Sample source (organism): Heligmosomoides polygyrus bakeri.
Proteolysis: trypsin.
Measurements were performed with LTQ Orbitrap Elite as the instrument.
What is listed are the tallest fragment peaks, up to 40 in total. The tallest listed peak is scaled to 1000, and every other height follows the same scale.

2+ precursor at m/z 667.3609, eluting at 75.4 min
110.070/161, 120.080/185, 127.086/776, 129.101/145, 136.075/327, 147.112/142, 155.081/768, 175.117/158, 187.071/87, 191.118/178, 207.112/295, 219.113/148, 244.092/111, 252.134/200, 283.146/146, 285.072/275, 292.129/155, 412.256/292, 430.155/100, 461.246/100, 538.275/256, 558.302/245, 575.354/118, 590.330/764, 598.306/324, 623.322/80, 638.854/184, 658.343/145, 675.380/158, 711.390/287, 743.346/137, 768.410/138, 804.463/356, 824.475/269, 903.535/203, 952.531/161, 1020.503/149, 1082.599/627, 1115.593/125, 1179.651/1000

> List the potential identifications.
1. AFYQLIHQGTR | 0.90

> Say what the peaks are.
110.070 = imm H; 120.080 = imm F; 136.075 = imm Y; 175.117 = y1; 191.118 = a2; 219.113 = b2; 461.246 = y4; 558.302 = y9^2+; 598.306 = y5; 623.322 = b5; 658.343 = parent-H2O^2+; 711.390 = y6; 824.475 = y7; 952.531 = y8; 1115.593 = y9

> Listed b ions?
b2 and b5.